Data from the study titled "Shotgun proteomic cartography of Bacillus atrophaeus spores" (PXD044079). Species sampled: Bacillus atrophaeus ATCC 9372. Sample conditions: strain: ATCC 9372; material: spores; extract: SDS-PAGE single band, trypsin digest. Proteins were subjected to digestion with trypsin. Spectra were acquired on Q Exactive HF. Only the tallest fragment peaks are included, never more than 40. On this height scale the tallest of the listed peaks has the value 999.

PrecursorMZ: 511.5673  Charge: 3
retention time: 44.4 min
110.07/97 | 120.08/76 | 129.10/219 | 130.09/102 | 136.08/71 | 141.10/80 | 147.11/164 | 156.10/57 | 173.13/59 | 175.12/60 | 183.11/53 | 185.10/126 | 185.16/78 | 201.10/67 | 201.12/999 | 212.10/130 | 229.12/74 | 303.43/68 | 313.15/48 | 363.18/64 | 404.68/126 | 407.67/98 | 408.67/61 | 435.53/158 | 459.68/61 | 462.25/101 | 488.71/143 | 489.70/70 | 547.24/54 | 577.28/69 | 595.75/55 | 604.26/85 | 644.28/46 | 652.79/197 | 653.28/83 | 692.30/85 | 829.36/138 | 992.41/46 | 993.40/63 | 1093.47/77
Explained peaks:
m/z 147.11: y1 +K
m/z 363.18: y3 +SE
m/z 462.25: y4 +V
m/z 577.28: y5 +D
m/z 692.30: y6 +D
m/z 829.36: y7 +H
m/z 992.41: y8 +Y
m/z 1093.47: y9 +T
m/z 547.24: y9²⁺
m/z 604.26: y10²⁺ +N
m/z 652.79: y11²⁺ +P
m/z 435.53: y11³⁺
m/z 229.12: b2 +DI
m/z 129.10: y1-H2O
m/z 130.09: y1-NH3
m/z 595.75: y10-NH3²⁺
m/z 201.12: a2
m/z 212.10: PN internal
m/z 313.15: PNT internal
m/z 110.07: immonium H
m/z 136.08: immonium Y
ID: DIPNTYHDDVSEK [firm, 99%]
Matched intensity: 67%
Protein match: HTH cro/C1-type domain-containing protein (BATR1942_06255, A0ABM5LWZ9)
Position in protein: 75-87
Taxon: Bacillus atrophaeus
Precursor neutral mass: 1531.680 Da
Order not shown by the fragments: D1-I2, S11-E12